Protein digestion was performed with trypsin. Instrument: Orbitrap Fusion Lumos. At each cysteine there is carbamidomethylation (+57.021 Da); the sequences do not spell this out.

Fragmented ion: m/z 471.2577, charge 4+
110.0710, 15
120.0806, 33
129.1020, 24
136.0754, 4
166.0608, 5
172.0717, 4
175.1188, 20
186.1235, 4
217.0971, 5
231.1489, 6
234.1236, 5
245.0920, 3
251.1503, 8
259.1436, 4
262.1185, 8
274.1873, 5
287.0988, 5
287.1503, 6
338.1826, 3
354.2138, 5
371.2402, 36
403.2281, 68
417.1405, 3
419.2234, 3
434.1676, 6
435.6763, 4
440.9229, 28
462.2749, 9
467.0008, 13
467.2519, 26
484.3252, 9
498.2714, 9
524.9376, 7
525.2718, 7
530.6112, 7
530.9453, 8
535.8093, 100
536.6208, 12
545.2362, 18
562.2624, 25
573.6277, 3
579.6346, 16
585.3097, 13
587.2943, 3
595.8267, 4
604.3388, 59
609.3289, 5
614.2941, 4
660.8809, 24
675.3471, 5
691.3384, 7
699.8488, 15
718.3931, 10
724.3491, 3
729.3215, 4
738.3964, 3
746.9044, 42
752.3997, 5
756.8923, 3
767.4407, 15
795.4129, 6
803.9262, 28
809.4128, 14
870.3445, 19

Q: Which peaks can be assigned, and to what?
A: [(175.1188, "y1 +R"), (274.1873, "y2 +V"), (371.2402, "y3 +P"), (186.1235, "y3²⁺"), (484.3252, "y4 +I"), (767.4407, "y7 +PGE"), (462.2749, "y8²⁺ +R"), (535.8093, "y9²⁺ +F"), (604.3388, "y10²⁺ +H"), (403.2281, "y10³⁺"), (660.8809, "y11²⁺ +I"), (440.9229, "y11³⁺"), (718.3931, "y12²⁺ +D"), (746.9044, "y13²⁺ +G"), (498.2714, "y13³⁺"), (803.9262, "y14²⁺ +N"), (585.3097, "y15³⁺ +F"), (562.2624, "b5"), (675.3471, "b6 +I"), (699.8488, "b12²⁺"), (354.2138, "y3-NH3"), (595.8267, "y10-NH3²⁺"), (738.3964, "y13-NH3²⁺"), (795.4129, "y14-NH3²⁺"), (259.1436, "b2-NH3"), (545.2362, "b5-NH3"), (691.3384, "b12-NH3²⁺"), (467.0008, "parent-NH3⁴⁺"), (172.0717, "int. NG"), (234.1236, "int. FN-CO"), (251.1503, "int. IH"), (262.1185, "int. FN"), (287.0988, "int. NGD"), (434.1676, "int. FNGD"), (110.0710, "imm(H)"), (120.0806, "imm(F)"), (467.2519, "parent-NH3⁴⁺+i")]

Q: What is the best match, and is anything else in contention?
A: KFNGDIHFRPGEIPVR [99%]

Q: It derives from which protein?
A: M23 family peptidase (CTM62_11180, A0A2D3L9V5), residues 109 to 124; it is shared, with other genes numbering 13.